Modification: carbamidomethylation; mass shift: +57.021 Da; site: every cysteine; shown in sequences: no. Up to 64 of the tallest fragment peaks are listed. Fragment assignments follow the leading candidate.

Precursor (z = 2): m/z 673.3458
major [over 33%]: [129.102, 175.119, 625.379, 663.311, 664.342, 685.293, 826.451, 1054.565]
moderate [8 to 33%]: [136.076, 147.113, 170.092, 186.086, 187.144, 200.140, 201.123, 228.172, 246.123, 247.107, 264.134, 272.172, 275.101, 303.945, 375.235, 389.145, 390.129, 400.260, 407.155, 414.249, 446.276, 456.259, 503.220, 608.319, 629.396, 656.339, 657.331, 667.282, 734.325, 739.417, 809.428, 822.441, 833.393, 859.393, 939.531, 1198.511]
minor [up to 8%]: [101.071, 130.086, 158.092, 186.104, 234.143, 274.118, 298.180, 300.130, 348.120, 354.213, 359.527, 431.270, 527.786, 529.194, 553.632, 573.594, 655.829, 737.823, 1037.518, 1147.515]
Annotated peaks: 175.119 = y1 +R, 272.172 = y2 +P, 625.379 = y5 +PQK, 739.417 = y6 +N, 826.451 = y7 +S, 939.531 = y8 +I, 1054.565 = y9 +D, 527.786 = y9 2+, 407.155 = b3 +QYD, 158.092 = y1-NH3, 809.428 = y7-NH3, 274.118 = b2-H2O, 275.101 = b2-NH3, 389.145 = b3-H2O, 390.129 = b3-NH3, 503.220 = b4-NH3, 101.071 = a1, 264.134 = a2, 664.342 = precursor-H2O 2+, 201.123 = internal IS, 354.213 = internal PQK, 136.076 = Y immonium
Likeliest peptide: QYDISNPQKPR
Chance of being right: 0.99
Lower-ranked matches: nothing close
Mods: none; Chemical formula: C58H92N18O19; Mass error: -1.2 ppm; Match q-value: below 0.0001

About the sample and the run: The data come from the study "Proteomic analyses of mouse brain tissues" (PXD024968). The analysed material came from Mus musculus. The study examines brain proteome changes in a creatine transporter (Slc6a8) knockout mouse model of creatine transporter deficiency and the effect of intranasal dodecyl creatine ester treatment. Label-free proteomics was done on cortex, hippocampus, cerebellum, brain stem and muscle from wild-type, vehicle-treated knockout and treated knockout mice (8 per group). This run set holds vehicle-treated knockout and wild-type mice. The sample was digested using trypsin. Measured on Q Exactive HF (HCD).